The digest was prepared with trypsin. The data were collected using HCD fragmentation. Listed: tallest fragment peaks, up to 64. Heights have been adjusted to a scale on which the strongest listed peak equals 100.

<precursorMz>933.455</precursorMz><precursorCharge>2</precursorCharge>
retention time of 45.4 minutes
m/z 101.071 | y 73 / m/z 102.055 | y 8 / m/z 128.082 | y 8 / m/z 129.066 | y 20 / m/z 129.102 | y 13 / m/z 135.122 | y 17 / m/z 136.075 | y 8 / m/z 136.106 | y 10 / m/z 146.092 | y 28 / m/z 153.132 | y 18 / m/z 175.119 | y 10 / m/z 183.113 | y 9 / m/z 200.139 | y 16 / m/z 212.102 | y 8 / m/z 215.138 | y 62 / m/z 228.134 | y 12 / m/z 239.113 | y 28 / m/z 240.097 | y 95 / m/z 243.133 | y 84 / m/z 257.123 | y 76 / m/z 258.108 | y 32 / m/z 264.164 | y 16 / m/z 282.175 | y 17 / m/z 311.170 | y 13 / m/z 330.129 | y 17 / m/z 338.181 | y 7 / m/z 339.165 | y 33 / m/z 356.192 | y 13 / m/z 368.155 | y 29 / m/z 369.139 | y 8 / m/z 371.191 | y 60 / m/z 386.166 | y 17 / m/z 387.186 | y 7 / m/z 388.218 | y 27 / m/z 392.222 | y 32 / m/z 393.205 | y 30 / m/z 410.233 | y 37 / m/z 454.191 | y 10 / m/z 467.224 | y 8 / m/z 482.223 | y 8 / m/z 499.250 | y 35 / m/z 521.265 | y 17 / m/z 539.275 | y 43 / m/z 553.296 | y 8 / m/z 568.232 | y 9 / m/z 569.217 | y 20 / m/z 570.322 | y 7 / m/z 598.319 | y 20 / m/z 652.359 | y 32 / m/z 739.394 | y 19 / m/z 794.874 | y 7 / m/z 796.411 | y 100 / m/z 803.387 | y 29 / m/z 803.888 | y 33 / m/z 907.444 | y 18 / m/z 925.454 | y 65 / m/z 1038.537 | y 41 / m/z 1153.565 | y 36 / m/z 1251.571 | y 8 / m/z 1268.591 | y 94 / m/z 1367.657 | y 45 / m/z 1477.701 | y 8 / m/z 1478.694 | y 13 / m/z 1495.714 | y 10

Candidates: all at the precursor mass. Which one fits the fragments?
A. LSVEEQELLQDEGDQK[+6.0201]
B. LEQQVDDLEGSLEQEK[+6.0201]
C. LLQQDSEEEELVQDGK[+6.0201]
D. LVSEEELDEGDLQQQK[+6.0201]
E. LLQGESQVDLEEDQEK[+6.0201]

Result: B, LEQQVDDLEGSLEQEK[+6.0201].

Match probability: 99%
Fragment annotation:
153.13: y(1)+
282.18: y(2)+
410.23: y(3)+
539.28: y(4)+
652.36: y(5)+
739.39: y(6)+
796.41: y(7)+
925.45: y(8)+
1038.54: y(9)+
1153.57: y(10)+
1268.59: y(11)+
1367.66: y(12)+
1495.71: y(13)+
243.13: b(2)+
371.19: b(3)+
499.25: b(4)+
598.32: b(5)+
135.12: y(1)-H2O+
136.11: y(1)-NH3+
264.16: y(2)-H2O+
392.22: y(3)-H2O+
393.21: y(3)-NH3+
521.27: y(4)-H2O+
907.44: y(8)-H2O+
1251.57: y(11)-NH3+
1477.70: y(13)-H2O+
1478.69: y(13)-NH3+
803.39: y(14)-H2O++
482.22: b(4)-NH3+
215.14: a(2)+
570.32: a(5)+
200.14: int. QV-CO
228.13: int. QV
240.10: int. EQ-H2O
257.12: int. QQ
258.11: int. EQ
330.13: int. VDD
356.19: int. QQV
368.16: int. EQQ-H2O
386.17: int. EQQ
387.19: int. LEGS
101.07: imm. Q
102.06: imm. E
803.89: y(14)-H2O++ isotope